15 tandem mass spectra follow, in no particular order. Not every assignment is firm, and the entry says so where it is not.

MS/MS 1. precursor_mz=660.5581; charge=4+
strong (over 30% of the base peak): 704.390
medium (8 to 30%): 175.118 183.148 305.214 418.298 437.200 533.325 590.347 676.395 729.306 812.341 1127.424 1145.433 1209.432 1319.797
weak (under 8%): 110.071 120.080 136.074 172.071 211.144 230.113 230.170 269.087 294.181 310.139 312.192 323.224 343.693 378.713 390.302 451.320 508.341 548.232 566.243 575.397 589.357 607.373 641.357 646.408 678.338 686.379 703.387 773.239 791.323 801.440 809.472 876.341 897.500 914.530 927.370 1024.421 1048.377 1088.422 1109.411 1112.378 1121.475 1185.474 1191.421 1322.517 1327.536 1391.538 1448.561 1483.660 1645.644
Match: [TMTpro]-LDGNPLTQSSLPPDM[Oxidation]YEC[Methylthio]LR, carrying an aluminium ion in place of three protons (+23.958 Da) at an undetermined site
Confidence in the match: tentative
Assigned peaks:
y1 +R 175.118
y3 +C[+45.9877]L 437.200
y4 +E 566.243
y5 +Y 729.306
y6 +M[+15.9949] 876.341
y8 +PD[+23.9581] 1112.378
y9 +P 1209.432
y10 +L 1322.517
b1 +[+304.2071]-L 418.298
b2 +D 533.325
b3 +G 590.347
b4 +N 704.390
b5 +P 801.440
b6 +L 914.530
y4-H2O 548.232
y6-CH4SO 812.341
y8-CH4SO 1048.377
y9-CH4SO 1145.433
y9-H2O 1191.421
y11-H2O 1391.538
b4-H2O 686.379
b6-NH3 897.500
a1 390.302
a4 676.395
internal-GN 172.071
internal-PL-CO 183.148
internal-PL 211.144
internal-TQ 230.113
internal-PLT-H2O 294.181
internal-PLT 312.192
internal-PPD[+23.9581]M[+15.9949]YE 773.239
immonium Y 136.074
whole tag 305.214

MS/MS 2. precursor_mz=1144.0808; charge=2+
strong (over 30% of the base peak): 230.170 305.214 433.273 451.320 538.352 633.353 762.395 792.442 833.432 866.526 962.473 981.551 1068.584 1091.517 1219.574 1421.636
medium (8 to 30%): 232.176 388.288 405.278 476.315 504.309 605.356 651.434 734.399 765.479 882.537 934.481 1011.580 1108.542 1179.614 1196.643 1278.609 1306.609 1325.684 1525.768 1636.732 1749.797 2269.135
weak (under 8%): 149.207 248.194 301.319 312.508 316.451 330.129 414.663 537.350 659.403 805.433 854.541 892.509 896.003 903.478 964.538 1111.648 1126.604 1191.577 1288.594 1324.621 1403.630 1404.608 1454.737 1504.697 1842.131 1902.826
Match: [TMTpro]-QAEEAEEQSN[Deamidated]TNLSK[TMTpro]
Confidence in the match: firm
Precursor mass error: -0.1 ppm
From protein: Myosin-2 (Myh2, G3UW82)
Protein's organism: Mus musculus
Assigned peaks:
y1 +K[TMTpro] 451.320
y2 +S 538.352
y3 +L 651.434
y4 +N 765.479
y5 +T 866.526
y6 +N[Deamidated] 981.551
y7 +S 1068.584
y8 +Q 1196.643
y9 +E 1325.684
y10 +E 1454.737
y11 +A 1525.768
b1 +[TMTpro]-Q 433.273
b2 +A 504.309
b3 +E 633.353
b4 +E 762.395
b5 +A 833.432
b6 +E 962.473
b7 +E 1091.517
b8 +Q 1219.574
b9 +S 1306.609
b10 +N[Deamidated] 1421.636
b12 +TN 1636.732
b13 +L 1749.797
y8-NH3 1179.614
b9-H2O 1288.594
b10-H2O 1403.630
b10-NH3 1404.608
a1 405.278
a2 476.315
a3 605.356
a4 734.399
a5 805.433
a6 934.481
a8 1191.577
a9 1278.609
internal-AEE 330.129
whole tag 305.214

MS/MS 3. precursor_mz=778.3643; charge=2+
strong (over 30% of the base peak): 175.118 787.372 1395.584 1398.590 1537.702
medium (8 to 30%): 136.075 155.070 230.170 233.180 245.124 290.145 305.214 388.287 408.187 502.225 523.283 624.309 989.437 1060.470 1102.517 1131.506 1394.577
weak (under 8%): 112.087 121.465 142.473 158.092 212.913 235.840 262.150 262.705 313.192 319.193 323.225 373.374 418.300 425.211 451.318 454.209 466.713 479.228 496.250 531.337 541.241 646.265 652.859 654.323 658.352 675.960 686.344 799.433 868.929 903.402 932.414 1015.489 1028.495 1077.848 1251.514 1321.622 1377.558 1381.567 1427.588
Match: [+304.2071]-C[+45.9877]SLDYGAAYSR
Confidence in the match: good
From protein: Titin (Ttn, A2ASS6)
Protein's organism: Mus musculus
Assigned peaks:
y1 +R 175.118
y2 +S 262.150
y3 +Y 425.211
y4 +A 496.250
y6 +GA 624.309
y7 +Y 787.372
y9 +LD 1015.489
y10 +S 1102.517
b1 +[+304.2071]-C[+45.9877] 454.209
b2 +S 541.241
b3 +L 654.323
b5 +DY 932.414
b6 +G 989.437
b7 +A 1060.470
b8 +A 1131.506
y1-NH3 158.092
y2-NH3 245.124
y3-NH3 408.187
y4-NH3 479.228
immonium R-NH3 112.087
immonium Y 136.075
whole tag 305.214

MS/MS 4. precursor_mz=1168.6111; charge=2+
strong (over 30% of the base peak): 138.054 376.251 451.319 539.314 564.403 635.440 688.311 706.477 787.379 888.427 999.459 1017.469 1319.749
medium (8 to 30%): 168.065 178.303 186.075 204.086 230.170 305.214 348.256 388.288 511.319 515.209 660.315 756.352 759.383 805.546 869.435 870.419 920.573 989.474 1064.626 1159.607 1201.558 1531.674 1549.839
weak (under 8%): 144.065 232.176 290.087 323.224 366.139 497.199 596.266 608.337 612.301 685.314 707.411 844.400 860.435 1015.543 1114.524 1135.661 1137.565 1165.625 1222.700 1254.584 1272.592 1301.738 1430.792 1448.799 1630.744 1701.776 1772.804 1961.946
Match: [+304.2071]-AYC[+45.9877]VTEPSAGSDVAAIK[+304.2071]
Confidence in the match: good
From protein: Medium-chain specific acyl-CoA dehydrogenase, mitochondrial (Acadm, P45952)
Protein's organism: Mus musculus
Assigned peaks:
y1 +K[+304.2071] 451.319
y2 +I 564.403
y3 +A 635.440
y4 +A 706.477
y5 +V 805.546
y6 +D 920.573
y8 +GS 1064.626
y9 +A 1135.661
y10 +S 1222.700
y11 +P 1319.749
y12 +E 1448.799
y13 +T 1549.839
b1 +[+304.2071]-A 376.251
b2 +Y 539.314
b3 +C[+45.9877] 688.311
b4 +V 787.379
b5 +T 888.427
b6 +E 1017.469
b7 +P 1114.524
b8 +S 1201.558
b9 +A 1272.592
b12 +GSD 1531.674
b13 +V 1630.744
b14 +A 1701.776
b15 +A 1772.804
y11-H2O 1301.738
y12-H2O 1430.792
b5-H2O 870.419
b6-H2O 999.459
b9-H2O 1254.584
a1 348.256
a2 511.319
a3 660.315
a4 759.383
a5 860.435
a6 989.474
prec-H2O(2+) 1159.607
internal-PSAGSD 515.209
whole tag 305.214

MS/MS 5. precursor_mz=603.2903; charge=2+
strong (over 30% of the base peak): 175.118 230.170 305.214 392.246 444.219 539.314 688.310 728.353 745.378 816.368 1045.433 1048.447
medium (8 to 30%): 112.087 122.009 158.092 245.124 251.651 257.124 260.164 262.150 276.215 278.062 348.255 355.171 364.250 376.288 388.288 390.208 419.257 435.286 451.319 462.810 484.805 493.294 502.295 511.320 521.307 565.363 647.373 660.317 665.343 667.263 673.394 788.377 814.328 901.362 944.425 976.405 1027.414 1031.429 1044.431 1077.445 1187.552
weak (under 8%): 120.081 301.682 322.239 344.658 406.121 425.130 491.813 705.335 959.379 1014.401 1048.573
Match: [+304.2071]-SFC[+45.9877]QQSR
Confidence in the match: fair
Assigned peaks:
y1 +R 175.118
y2 +S 262.150
y3 +Q 390.208
y5 +C[+45.9877]Q 667.263
y6 +F 814.328
b1 +[+304.2071]-S 392.246
b2 +F 539.314
b3 +C[+45.9877] 688.310
b4 +Q 816.368
b5 +Q 944.425
y1-NH3 158.092
y2-NH3 245.124
b2-H2O 521.307
a1 364.250
a2 511.320
a3 660.317
a4 788.377
internal-C[+45.9877]QQ 406.121
internal-FC[+45.9877]Q 425.130
immonium R-NH3 112.087
immonium F 120.081
whole tag 305.214

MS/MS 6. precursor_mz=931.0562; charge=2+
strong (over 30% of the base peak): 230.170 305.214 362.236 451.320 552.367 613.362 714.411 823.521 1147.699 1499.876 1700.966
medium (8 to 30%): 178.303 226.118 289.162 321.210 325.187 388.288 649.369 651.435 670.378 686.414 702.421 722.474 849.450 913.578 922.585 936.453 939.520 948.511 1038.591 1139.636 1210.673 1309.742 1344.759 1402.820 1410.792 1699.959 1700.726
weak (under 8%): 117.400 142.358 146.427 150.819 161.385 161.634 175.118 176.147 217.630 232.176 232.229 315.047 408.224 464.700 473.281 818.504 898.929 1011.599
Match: [TMTpro]-GPPGTPQVTAVTK[TMTpro]
Confidence in the match: firm
Precursor mass error: +0.7 ppm
From protein: Titin (Ttn, A2ASS6)
Protein's organism: Mus musculus
Assigned peaks:
y1 +K[TMTpro] 451.320
y2 +T 552.367
y3 +V 651.435
y4 +A 722.474
y5 +T 823.521
y6 +V 922.585
y8 +PQ 1147.699
y11 +PGT 1402.820
y12 +P 1499.876
b1 +[TMTpro]-G 362.236
b4 +PPG 613.362
b5 +T 714.411
b7 +PQ 939.520
b8 +V 1038.591
b9 +T 1139.636
b10 +A 1210.673
b11 +V 1309.742
b12 +T 1410.792
a5 686.414
internal-PQ 226.118
internal-PQV 325.187
whole tag 305.214

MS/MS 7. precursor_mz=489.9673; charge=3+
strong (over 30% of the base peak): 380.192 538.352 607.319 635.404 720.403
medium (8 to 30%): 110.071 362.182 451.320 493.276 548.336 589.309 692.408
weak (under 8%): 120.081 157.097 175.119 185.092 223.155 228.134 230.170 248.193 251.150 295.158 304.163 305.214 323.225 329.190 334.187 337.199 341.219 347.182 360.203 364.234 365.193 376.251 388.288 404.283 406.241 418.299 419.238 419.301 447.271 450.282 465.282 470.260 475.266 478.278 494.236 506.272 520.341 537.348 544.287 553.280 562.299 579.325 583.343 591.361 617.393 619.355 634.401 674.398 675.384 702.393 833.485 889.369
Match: ELHINLIPSK[TMTpro]
Confidence in the match: firm
Precursor mass error: +1.3 ppm
From protein: Heat shock protein HSP 90-alpha (Hsp90aa1, P07901)
Protein's organism: Mus musculus
Assigned peaks:
y1 +K[TMTpro] 451.320
y2 +S 538.352
y3 +P 635.404
b3 +ELH 380.192
b4 +I 493.276
b5 +N 607.319
b5(2+) 304.163
b6 +L 720.403
b7 +I 833.485
y2-H2O 520.341
y3-H2O 617.393
b3-H2O 362.182
b4-H2O 475.266
b5-H2O 589.309
b5-H2O(2+) 295.158
b6-H2O 702.393
a4 465.282
a5 579.325
a6 692.408
internal-PS-CO 157.097
internal-PS 185.092
internal-LH-CO 223.155
internal-IN 228.134
internal-LH 251.150
internal-INL 341.219
internal-LHI 364.234
internal-HIN 365.193
internal-LHIN 478.278
immonium H 110.071
whole tag 305.214

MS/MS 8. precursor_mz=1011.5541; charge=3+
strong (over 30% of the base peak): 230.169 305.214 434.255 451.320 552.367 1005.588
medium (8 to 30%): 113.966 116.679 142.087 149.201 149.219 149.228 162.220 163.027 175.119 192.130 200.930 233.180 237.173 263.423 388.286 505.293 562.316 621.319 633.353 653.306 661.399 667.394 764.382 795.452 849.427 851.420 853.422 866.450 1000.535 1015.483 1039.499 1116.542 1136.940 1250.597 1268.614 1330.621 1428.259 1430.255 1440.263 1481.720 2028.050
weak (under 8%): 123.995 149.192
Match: [TMTpro]-EAGASEW[Trp->Kynurenin]QTVNNK[TMTpro]PIQDTK[TMTpro]
Confidence in the match: good
Precursor mass error: +0.3 ppm
From protein: Myomesin-3 (Myom3, A2ABU4)
Protein's organism: Mus musculus
Assigned peaks:
y1 +K[TMTpro] 451.320
y2 +T 552.367
y3 +D 667.394
y4 +Q 795.452
y6 +PI 1005.588
b1 +[TMTpro]-E 434.255
b2 +A 505.293
b3 +G 562.316
b4 +A 633.353
b6 +SE 849.427
b7 +W[Trp->Kynurenin] 1039.499
b9 +QT 1268.614
b11 +VN 1481.720
b13 +NK[TMTpro] 2028.050
b9-H2O 1250.597
internal-NNK[TMTpro] 661.399
whole tag 305.214

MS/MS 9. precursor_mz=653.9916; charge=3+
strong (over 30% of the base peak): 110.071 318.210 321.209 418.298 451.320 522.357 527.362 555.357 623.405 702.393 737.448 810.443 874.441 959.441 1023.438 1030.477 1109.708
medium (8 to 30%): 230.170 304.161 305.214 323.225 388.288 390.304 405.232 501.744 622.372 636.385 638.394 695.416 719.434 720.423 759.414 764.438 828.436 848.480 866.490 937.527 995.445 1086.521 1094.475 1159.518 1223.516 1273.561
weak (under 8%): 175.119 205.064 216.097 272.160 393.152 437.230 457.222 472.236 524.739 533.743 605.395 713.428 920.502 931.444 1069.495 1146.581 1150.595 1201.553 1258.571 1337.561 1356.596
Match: [+304.2071]-IHM[+15.9949]GN[+0.9840]C[+45.9877]AENTAK[+304.2071]
Confidence in the match: good
From protein: Acetyl-CoA acetyltransferase, mitochondrial (Acat1, Q8QZT1)
Protein's organism: Mus musculus
Assigned peaks:
y1 +K[+304.2071] 451.320
y2 +A 522.357
y3 +T 623.405
y4 +N 737.448
y5 +E 866.490
y6 +A 937.527
y7 +C[+45.9877] 1086.521
y8 +N[+0.9840] 1201.553
y9 +G 1258.571
b1 +[+304.2071]-I 418.298
b2 +H 555.357
b3 +M[+15.9949] 702.393
b4 +G 759.414
b5 +N[+0.9840] 874.441
b6 +C[+45.9877] 1023.438
b7 +A 1094.475
b8 +E 1223.516
b9 +N 1337.561
y3-H2O 605.395
y4-H2O 719.434
y4-NH3 720.423
y5-H2O 848.480
y6-NH3 920.502
y7-NH3 1069.495
b3-CH4SO 638.394
b4-CH4SO 695.416
b5-CH4SO 810.443
b6-CH4SO 959.441
b7-CH4SO 1030.477
b8-CH4SO 1159.518
b9-CH4SO 1273.561
a1 390.304
a2 527.362
a6 995.445
internal-M[+15.9949]G 205.064
internal-NT 216.097
immonium H 110.071
whole tag 305.214

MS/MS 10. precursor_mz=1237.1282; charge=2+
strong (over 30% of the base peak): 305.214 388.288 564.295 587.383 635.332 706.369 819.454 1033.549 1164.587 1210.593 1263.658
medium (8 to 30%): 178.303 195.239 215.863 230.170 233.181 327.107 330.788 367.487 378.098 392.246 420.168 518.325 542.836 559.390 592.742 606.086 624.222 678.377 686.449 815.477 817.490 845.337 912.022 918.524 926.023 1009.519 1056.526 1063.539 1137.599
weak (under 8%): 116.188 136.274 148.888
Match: [+304.2071]-SGDAAIVDMVPGK[+304.2071]PMC[+45.9877]VE
Confidence in the match: good
From protein: Elongation factor 1-alpha 1 (Eef1a1, P10126)
Protein's organism: Mus musculus
Assigned peaks:
y5 624.222
y6 +K[+304.2071] 1056.526
y8 +PG 1210.593
b1 +[+304.2071]-S 392.246
b3 +GD 564.295
b4 +A 635.332
b5 +A 706.369
b6 +I 819.454
b7 +V 918.524
b8 +D 1033.549
b9 +M 1164.587
b10 +V 1263.658
a5 678.377
internal-PMC[+45.9877] 378.098
internal-PGK[+304.2071] 587.383
internal-VPGK[+304.2071] 686.449
internal-PGK[+304.2071]PM 815.477
whole tag 305.214

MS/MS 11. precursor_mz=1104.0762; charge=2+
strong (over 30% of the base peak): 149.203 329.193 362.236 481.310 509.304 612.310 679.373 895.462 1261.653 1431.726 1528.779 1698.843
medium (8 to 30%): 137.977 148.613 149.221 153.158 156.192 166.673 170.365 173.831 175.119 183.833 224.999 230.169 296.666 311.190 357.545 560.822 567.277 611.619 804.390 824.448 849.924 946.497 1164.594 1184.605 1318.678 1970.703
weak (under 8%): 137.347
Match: [TMTpro]-GFP[Oxidation]GPP[Oxidation]GPP[Oxidation]GVP[Oxidation]GLPGEPGR
Confidence in the match: fair
Assigned peaks:
y1 +R 175.119
y3 +PG 329.193
y6 +PGE 612.310
y9 +P[Oxidation]GL 895.462
y12 +P[Oxidation]GV 1164.594
y13 +P 1261.653
y14 +G 1318.678
y15 +P[Oxidation] 1431.726
y16 +P 1528.779
y18 +P[Oxidation]G 1698.843
y18(2+) 849.924
b1 +[TMTpro]-G 362.236
b2 +F 509.304
b4 +P[Oxidation]G 679.373
b7 +PP[Oxidation]G 946.497
a2 481.310
internal-P[Oxidation]GLPGE 567.277

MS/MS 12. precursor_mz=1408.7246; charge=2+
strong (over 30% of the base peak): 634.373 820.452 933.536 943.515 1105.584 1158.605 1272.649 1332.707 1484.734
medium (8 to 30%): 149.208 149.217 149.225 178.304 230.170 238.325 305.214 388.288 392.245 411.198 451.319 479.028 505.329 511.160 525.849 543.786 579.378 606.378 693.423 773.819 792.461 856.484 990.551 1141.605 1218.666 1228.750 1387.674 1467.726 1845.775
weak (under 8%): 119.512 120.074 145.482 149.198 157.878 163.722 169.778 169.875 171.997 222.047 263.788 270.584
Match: [TMTpro]-SLEWIGDINPNN[Deamidated]GGTSYNQK[TMTpro]
Confidence in the match: fair
Alternative assignments: [TMTpro]-SLEWIGDINPN[Deamidated]NGGTSYNQK[TMTpro], speculative
Assigned peaks, assuming the first:
y1 +K[TMTpro] 451.319
y2 +Q 579.378
y3 +N 693.423
y4 +Y 856.484
y5 +S 943.515
y8 +GGT 1158.605
y10 +NN[Deamidated] 1387.674
y11 +P 1484.734
b1 +[TMTpro]-S 392.245
b2 +L 505.329
b3 +E 634.373
b4 +W 820.452
b5 +I 933.536
b6 +G 990.551
b7 +D 1105.584
b8 +I 1218.666
b9 +N 1332.707
a3 606.378
a4 792.461
whole tag 305.214

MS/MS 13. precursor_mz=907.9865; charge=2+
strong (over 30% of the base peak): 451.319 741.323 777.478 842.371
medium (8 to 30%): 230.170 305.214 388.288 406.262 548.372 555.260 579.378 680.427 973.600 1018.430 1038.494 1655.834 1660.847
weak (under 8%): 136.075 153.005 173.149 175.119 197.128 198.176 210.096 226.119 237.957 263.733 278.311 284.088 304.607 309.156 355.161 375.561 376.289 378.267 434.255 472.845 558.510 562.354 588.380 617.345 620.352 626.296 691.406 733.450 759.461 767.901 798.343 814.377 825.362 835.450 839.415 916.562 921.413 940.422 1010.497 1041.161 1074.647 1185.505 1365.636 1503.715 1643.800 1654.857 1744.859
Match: [+304.2071]-TC[+45.9877]ADTPVPTQK[+304.2071]
Confidence in the match: good
From protein: D-aspartate oxidase (Ddo, Q922Z0)
Protein's organism: Mus musculus
Assigned peaks:
y1 +K[+304.2071] 451.319
y2 +Q 579.378
y3 +T 680.427
y4 +P 777.478
y6 +PV 973.600
y7 +T 1074.647
b1 +[+304.2071]-T 406.262
b2 +C[+45.9877] 555.260
b3 +A 626.296
b4 +D 741.323
b5 +T 842.371
b7 +PV 1038.494
y2-NH3 562.354
y4-H2O 759.461
b6-H2O 921.413
a1 378.267
a5 814.377
a7 1010.497
internal-PV 197.128
whole tag 305.214

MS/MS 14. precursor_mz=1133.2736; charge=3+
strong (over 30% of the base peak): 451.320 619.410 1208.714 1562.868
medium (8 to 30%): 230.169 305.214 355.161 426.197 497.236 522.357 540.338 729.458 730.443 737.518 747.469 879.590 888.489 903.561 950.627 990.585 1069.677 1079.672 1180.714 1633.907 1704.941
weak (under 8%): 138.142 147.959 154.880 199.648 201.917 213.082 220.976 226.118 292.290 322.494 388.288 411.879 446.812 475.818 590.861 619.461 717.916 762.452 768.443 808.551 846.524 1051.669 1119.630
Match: [TMTpro]-K[TMTpro]AAAEEPQEAAAASDGTAESGVQPAK[TMTpro] with an M+1 precursor
Confidence in the match: firm
From protein: Ribosome production factor 1 (Rpf1, Q7TND5)
Protein's organism: Mus musculus
Assigned peaks:
y1 +K[TMTpro] 451.320
y2 +A 522.357
y3 +P 619.410
y4 +Q 747.469
y6 +GV 903.561
y7 +S 990.585
y8 +E 1119.630
b1 +[TMTpro]-K[TMTpro] 737.518
b2 +A 808.551
b3 +A 879.590
b4 +A 950.627
b4(2+) 475.818
b5 +E 1079.672
b5(2+) 540.338
b6 +E 1208.714
b9 +PQE 1562.868
b10 +A 1633.907
b11 +A 1704.941
b12(2+) +A 888.489
y4-H2O 729.458
y4-NH3 730.443
a5 1051.669
a6 1180.714
internal-PQ 226.118
internal-EPQ 355.161
internal-PQEA 426.197
internal-PQEAA 497.236
whole tag 305.214

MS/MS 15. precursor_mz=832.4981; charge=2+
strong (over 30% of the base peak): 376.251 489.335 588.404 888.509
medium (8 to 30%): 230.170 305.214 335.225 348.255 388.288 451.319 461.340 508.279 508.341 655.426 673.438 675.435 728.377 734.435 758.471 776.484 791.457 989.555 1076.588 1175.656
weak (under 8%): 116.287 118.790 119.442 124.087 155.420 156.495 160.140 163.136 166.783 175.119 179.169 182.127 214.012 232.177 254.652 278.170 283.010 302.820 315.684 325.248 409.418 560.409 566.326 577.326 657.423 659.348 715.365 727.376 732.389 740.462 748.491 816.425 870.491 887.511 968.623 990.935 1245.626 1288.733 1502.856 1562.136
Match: [TMTpro]-AIVSTPGPEGK[TMTpro]
Confidence in the match: firm
Precursor mass error: +0.9 ppm
From protein: Collagen alpha-1(XVIII) chain (Col18a1, P39061)
Protein's organism: Mus musculus
Assigned peaks:
y1 +K[TMTpro] 451.319
y2 +G 508.341
y4 +PE 734.435
y5 +G 791.457
y6 +P 888.509
y7 +T 989.555
y8 +S 1076.588
y9 +V 1175.656
y10 +I 1288.733
b1 +[TMTpro]-A 376.251
b2 +I 489.335
b3 +V 588.404
b4 +S 675.435
b5 +T 776.484
y6-H2O 870.491
b4-H2O 657.423
b5-H2O 758.471
a1 348.255
a2 461.340
a3 560.409
a5 748.491
whole tag 305.214

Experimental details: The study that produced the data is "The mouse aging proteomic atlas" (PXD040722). Organism(s): Mus musculus. The protease used was trypsin. Data were collected on Orbitrap Fusion Lumos.